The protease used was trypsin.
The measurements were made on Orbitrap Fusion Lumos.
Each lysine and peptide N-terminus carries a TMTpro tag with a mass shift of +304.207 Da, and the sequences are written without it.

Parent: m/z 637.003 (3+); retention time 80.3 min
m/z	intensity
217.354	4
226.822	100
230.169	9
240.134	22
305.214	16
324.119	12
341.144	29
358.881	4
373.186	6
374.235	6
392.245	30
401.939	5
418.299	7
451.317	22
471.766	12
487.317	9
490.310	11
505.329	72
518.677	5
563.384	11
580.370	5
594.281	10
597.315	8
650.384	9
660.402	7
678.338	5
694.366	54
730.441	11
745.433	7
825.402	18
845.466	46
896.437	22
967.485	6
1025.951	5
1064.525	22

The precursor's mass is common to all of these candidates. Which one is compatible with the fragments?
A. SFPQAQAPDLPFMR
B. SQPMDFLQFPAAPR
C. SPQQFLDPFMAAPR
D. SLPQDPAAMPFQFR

Chosen: D (SLPQDPAAMPFQFR).

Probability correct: 99%
Peak identities:
ion	m/z
PAA internal	240.134
intact tag	305.214
PQD internal	341.144
PFQ internal	373.186
b1	392.245
b2-H2O	487.317
b2	505.329
y4	597.315
y5	694.366
b4	730.441
y6	825.402
b5	845.466
y7	896.437
y8	967.485
y9	1064.525